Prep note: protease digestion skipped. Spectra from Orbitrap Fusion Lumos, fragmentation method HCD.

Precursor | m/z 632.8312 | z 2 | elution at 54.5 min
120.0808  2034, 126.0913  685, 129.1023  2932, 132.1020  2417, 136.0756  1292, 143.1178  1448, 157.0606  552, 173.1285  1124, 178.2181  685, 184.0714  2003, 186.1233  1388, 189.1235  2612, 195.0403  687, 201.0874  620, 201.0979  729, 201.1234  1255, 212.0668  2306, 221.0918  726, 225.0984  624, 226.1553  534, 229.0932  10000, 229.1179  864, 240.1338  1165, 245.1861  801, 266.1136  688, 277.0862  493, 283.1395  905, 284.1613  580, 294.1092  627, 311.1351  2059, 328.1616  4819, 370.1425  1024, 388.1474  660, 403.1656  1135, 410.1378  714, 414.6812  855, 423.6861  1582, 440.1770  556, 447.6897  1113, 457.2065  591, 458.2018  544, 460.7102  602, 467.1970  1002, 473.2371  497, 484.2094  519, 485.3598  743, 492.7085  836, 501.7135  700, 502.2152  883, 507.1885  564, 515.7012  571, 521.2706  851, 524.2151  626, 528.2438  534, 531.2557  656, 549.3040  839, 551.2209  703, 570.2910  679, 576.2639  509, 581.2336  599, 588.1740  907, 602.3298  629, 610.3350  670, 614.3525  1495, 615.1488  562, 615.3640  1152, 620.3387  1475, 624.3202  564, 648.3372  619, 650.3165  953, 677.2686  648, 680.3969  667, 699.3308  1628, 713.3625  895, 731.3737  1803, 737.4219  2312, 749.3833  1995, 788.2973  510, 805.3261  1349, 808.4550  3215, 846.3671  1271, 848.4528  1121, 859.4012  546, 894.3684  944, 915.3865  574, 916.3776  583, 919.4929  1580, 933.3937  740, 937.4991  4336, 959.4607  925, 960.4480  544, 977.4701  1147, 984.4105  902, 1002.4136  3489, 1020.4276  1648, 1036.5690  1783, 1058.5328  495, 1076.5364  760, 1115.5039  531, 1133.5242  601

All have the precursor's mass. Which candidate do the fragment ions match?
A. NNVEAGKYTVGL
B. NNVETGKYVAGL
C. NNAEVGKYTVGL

A, peptide NNVEAGKYTVGL. Matching the b and y ions to the spectrum gives 14 for A, 9 for B and 10 for C.

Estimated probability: 0.99
Ions assigned: 132.1020 is y1, 136.0756 is Y immonium, 189.1235 is y2, 201.0979 is a2, 212.0668 is b2-NH3, 229.0932 is b2, 311.1351 is b3-NH3, 328.1616 is b3, 440.1770 is b4-NH3, 457.2065 is b4, 528.2438 is b5, 624.3202 is precursor-NH3 2+, 680.3969 is y6, 713.3625 is b7, 737.4219 is y7, 808.4550 is y8, 859.4012 is b8-NH3, 919.4929 is y9-H2O, 937.4991 is y9, 959.4607 is b9-H2O, 960.4480 is b9-NH3, 977.4701 is b9, 1036.5690 is y10, 1058.5328 is b10-H2O, 1076.5364 is b10